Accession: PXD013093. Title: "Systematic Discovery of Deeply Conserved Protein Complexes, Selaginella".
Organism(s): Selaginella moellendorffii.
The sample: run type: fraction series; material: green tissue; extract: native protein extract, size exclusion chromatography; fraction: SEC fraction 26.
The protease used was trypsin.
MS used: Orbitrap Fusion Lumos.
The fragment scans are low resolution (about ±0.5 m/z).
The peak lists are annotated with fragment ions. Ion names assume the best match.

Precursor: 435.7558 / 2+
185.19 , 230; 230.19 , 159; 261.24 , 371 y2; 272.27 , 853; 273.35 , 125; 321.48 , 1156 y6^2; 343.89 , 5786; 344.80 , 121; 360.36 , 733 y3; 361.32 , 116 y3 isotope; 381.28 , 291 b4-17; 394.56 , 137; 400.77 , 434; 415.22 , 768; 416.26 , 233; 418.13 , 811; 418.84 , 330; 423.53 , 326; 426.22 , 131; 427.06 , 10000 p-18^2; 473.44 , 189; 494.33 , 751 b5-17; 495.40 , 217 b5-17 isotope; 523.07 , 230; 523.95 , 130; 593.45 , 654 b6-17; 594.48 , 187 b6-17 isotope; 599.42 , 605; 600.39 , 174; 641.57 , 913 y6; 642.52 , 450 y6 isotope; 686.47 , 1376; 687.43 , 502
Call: QTPALVNK
Certainty: fairly confident, 95%
Elemental formula: C38H67N11O12 | Error: -0.0 ppm | Backbone bonds with an ion: 3 of 7 | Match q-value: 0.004 | Precursor neutral mass: 869.497 Da | Residues the ladder does not order: Q1-T2, P3-L5, N7-K8